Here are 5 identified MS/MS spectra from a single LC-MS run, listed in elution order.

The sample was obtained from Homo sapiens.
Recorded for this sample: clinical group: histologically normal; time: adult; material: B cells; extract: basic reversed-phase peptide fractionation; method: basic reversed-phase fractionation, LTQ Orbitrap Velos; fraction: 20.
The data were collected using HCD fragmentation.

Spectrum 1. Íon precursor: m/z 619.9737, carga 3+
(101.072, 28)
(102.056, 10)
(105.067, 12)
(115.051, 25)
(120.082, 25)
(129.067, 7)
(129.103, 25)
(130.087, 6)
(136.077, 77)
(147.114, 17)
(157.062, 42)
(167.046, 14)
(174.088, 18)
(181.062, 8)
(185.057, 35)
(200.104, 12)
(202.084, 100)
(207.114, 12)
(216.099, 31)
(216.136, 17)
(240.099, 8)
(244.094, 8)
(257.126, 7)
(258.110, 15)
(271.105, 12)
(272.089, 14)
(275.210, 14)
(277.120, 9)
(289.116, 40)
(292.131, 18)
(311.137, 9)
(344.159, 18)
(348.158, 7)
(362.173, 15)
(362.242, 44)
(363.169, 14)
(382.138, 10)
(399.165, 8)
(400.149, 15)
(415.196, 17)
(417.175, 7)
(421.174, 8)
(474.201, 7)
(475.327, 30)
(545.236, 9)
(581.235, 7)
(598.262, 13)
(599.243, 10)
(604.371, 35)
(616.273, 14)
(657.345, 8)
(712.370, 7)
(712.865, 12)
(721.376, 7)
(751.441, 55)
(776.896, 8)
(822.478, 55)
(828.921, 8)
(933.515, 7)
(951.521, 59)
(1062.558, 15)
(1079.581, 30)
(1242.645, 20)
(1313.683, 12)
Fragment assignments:
m/z 202.084: b_2+
m/z 136.077: immonium Y
m/z 951.521: y_8+
m/z 751.441: y_6+
m/z 822.478: y_7+
m/z 362.242: y_3+
m/z 289.116: b_3+
m/z 185.057: b_2-NH3+
m/z 604.371: y_5+
m/z 216.099: internal SQ
m/z 1079.581: y_9+
m/z 475.327: y_4+
m/z 101.072: immonium Q
m/z 129.103: y_1-H2O+
m/z 120.082: immonium F
m/z 1242.645: y_10+
m/z 344.159: internal SQQ
m/z 174.088: a_2+
m/z 292.131: internal YQ
m/z 147.114: y_1+
m/z 216.136: internal SK
m/z 415.196: internal SQQA
m/z 258.110: internal QE
m/z 400.149: b_4-NH3+
m/z 1062.558: y_9-NH3+
m/z 272.089: b_3-NH3+
m/z 275.210: y_2+
m/z 363.169: internal QAY
m/z 616.273: b_6+
m/z 598.262: b_6-H2O+
m/z 1313.683: y_11+
m/z 271.105: b_3-H2O+
m/z 200.104: internal QA
m/z 712.865: y_12-NH3++
m/z 102.056: immonium E
m/z 599.243: b_6-NH3+
m/z 277.120: internal FE
m/z 545.236: b_5+
m/z 240.099: internal QE-H2O
m/z 421.174: internal YQE
m/z 828.921: y_14++
m/z 399.165: b_4-H2O+
m/z 657.345: y_11++
m/z 776.896: y_13-NH3++
m/z 721.376: y_12++
m/z 933.515: y_8-H2O+
m/z 712.370: y_12-H2O++
m/z 348.158: internal EAF
m/z 417.175: b_4+
m/z 257.126: internal QQ
m/z 130.087: y_1-NH3+
Hits: {"SNSQQAYQEAFEISKK": "99%"}
Modified residues: none | Mass error: +4.7 ppm | Share of listed intensity explained: 86%

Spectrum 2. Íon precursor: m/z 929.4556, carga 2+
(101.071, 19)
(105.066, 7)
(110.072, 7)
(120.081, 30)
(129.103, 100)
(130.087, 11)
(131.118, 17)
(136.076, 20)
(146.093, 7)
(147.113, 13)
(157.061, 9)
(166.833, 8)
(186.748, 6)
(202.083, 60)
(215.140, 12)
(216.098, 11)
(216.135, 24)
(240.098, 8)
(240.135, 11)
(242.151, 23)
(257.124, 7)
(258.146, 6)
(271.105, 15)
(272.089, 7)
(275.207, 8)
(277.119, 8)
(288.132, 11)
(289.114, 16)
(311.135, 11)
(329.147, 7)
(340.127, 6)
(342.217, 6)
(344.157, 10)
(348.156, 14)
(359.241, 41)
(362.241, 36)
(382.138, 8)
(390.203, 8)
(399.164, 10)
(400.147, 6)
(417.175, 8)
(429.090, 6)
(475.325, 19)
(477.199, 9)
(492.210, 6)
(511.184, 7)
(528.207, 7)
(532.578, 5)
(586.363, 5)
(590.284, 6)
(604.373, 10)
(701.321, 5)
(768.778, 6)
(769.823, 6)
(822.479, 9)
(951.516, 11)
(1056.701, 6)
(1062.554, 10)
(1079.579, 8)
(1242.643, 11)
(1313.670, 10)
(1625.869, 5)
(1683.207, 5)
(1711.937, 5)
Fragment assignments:
m/z 129.103: y_1-H2O+
m/z 202.083: b_2+
m/z 362.241: y_3+
m/z 120.081: immonium F
m/z 216.135: internal SK
m/z 136.076: immonium Y
m/z 475.325: y_4+
m/z 101.071: immonium Q
m/z 289.114: b_3+
m/z 271.105: b_3-H2O+
m/z 348.156: internal EAF
m/z 147.113: y_1+
m/z 130.087: y_1-NH3+
m/z 951.516: y_8+
m/z 1242.643: y_10+
m/z 216.098: internal SQ
m/z 311.135: internal QEA-H2O
m/z 344.157: internal SQQ
m/z 1313.670: y_11+
m/z 1062.554: y_9-NH3+
m/z 604.373: y_5+
m/z 399.164: b_4-H2O+
m/z 822.479: y_7+
m/z 477.199: internal EAFE
m/z 277.119: internal FE
m/z 275.207: y_2+
m/z 1079.579: y_9+
m/z 417.175: b_4+
m/z 390.203: internal FEI
m/z 257.124: internal QQ
m/z 272.089: b_3-NH3+
m/z 528.207: b_5-NH3+
m/z 329.147: internal QEA
m/z 492.210: internal AYQE
m/z 400.147: b_4-NH3+
m/z 586.363: y_5-H2O+
Hits: {"SNSQQAYQEAFEISKK": "99%"}
Modified residues: none | Mass error: +3.3 ppm | Share of listed intensity explained: 69%

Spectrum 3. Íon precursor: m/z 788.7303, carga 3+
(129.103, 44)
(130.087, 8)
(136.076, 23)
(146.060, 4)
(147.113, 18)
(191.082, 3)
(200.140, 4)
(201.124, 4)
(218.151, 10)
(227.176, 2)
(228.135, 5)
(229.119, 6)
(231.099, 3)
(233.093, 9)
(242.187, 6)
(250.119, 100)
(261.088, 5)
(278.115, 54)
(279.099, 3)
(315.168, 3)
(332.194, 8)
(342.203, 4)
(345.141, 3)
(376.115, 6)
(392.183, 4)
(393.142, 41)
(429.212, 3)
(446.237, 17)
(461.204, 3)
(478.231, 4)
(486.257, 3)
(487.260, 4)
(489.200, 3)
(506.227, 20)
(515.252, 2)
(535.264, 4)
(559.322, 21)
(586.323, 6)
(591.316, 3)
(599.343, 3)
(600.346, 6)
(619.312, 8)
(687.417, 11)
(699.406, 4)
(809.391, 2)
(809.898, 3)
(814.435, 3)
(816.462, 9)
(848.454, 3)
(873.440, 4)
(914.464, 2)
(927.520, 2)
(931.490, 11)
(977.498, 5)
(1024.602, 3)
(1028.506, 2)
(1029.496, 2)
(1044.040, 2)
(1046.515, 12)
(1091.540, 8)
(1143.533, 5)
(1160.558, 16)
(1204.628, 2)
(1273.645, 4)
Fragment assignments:
m/z 250.119: a_2+
m/z 278.115: b_2+
m/z 129.103: y_1-H2O+
m/z 393.142: b_3+
m/z 136.076: immonium Y
m/z 559.322: y_5+
m/z 506.227: b_4+
m/z 147.113: y_1+
m/z 446.237: y_4+
m/z 1160.558: y_10+
m/z 1046.515: y_9+
m/z 931.490: y_8+
m/z 687.417: y_6+
m/z 218.151: y_2+
m/z 816.462: y_7+
m/z 130.087: y_1-NH3+
m/z 1091.540: b_9+
m/z 332.194: y_3+
m/z 619.312: b_5+
m/z 242.187: internal LK
m/z 229.119: internal DL
m/z 376.115: b_3-NH3+
m/z 1143.533: y_10-NH3+
m/z 977.498: b_8+
m/z 228.135: internal NL
m/z 261.088: b_2-NH3+
m/z 201.124: y_2-NH3+
m/z 200.140: y_2-H2O+
m/z 342.203: internal DLL
m/z 873.440: y_15++
m/z 392.183: internal YDL
m/z 1273.645: y_11+
m/z 478.231: a_4+
m/z 279.099: internal YD
m/z 486.257: internal DEKL
m/z 345.141: internal TEN
m/z 489.200: b_4-NH3+
m/z 429.212: y_4-NH3+
m/z 591.316: a_5+
m/z 809.898: y_14++ M+1
m/z 848.454: b_7+
m/z 315.168: y_3-NH3+
m/z 231.099: internal TE
m/z 1204.628: b_10+
m/z 809.391: y_14++
m/z 1029.496: y_9-NH3+
m/z 914.464: y_8-NH3+
m/z 1044.040: y_18++
m/z 1028.506: y_9-H2O+
m/z 515.252: y_9-NH3++
m/z 227.176: internal LL
Hits: {"NYDLLKTENLNDDEKLNNAK": "99%"}
Modified residues: none | Mass error: +3.6 ppm | Share of listed intensity explained: 91%

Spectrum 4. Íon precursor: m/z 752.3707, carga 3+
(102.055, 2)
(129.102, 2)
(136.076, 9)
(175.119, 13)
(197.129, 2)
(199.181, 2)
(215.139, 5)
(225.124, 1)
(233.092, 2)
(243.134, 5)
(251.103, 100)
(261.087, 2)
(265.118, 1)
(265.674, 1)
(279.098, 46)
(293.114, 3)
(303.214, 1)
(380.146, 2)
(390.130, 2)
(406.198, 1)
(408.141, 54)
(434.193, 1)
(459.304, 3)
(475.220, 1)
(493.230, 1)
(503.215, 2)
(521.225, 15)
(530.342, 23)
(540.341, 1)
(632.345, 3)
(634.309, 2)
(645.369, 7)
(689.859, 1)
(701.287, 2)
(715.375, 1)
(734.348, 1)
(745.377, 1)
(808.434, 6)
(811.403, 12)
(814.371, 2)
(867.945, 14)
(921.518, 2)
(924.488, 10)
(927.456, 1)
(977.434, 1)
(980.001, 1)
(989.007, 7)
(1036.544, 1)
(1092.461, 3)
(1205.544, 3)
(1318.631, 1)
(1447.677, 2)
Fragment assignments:
m/z 251.103: a_2+
m/z 408.141: b_3+
m/z 279.098: b_2+
m/z 530.342: y_5+
m/z 521.225: b_4+
m/z 867.945: y_15++
m/z 175.119: y_1+
m/z 811.403: y_14++
m/z 924.488: y_16++
m/z 136.076: immonium Y
m/z 989.007: y_17++
m/z 645.369: y_6+
m/z 808.434: y_7+
m/z 215.139: internal EL-CO
m/z 243.134: internal EL
m/z 632.345: y_11++
m/z 459.304: y_4+
m/z 293.114: internal YE
m/z 390.130: b_3-H2O+
m/z 921.518: y_8+
m/z 102.055: immonium E
m/z 380.146: a_3+
m/z 261.087: b_2-H2O+
m/z 634.309: b_5+
m/z 1447.677: b_12+
m/z 503.215: b_4-H2O+
m/z 406.198: internal YEL
m/z 689.859: y_12++
m/z 493.230: a_4+
m/z 1036.544: y_9+
m/z 745.377: y_13-NH3++
m/z 980.001: y_17-H2O++
m/z 265.118: internal YE-CO
m/z 265.674: y_5++
m/z 225.124: internal EL-H2O
m/z 303.214: y_2+
Hits: {"DYELIDQDARDLYDAGVKR": "99%"}
Modified residues: none | Mass error: +1.6 ppm | Share of listed intensity explained: 93%

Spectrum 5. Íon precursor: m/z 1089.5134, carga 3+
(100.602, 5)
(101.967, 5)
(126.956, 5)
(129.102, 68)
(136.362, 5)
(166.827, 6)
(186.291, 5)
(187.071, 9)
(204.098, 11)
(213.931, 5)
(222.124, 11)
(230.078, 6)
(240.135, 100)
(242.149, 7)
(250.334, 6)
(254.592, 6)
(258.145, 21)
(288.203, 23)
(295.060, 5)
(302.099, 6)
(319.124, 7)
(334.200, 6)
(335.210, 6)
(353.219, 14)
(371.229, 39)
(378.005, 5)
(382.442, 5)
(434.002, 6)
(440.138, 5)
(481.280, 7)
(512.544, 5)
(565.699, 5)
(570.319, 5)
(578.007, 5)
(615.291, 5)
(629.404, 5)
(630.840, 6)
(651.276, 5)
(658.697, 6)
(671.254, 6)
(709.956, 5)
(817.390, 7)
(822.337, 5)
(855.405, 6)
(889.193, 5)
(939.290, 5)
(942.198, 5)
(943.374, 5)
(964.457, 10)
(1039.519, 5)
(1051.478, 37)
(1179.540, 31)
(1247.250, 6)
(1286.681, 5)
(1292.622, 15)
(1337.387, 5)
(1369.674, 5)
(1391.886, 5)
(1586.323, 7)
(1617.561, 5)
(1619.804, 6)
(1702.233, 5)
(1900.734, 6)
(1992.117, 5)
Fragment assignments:
m/z 240.135: b_2-H2O+
m/z 371.229: b_3+
m/z 1051.478: y_9+
m/z 1179.540: y_10+
m/z 258.145: b_2+
m/z 1292.622: y_11+
m/z 353.219: b_3-H2O+
m/z 204.098: y_2+
m/z 964.457: y_8+
m/z 187.071: y_2-NH3+
m/z 319.124: y_3+
m/z 242.149: internal LQ
m/z 481.280: b_4-H2O+
m/z 302.099: y_3-NH3+
m/z 230.078: internal DN
Hits: {"EKLQEEM[Oxidation]LQREEAENTLQSFRQDVDNA": "90%"}
Modified residues: oxidation on M7 | Mass error: +0.8 ppm | Share of listed intensity explained: 48%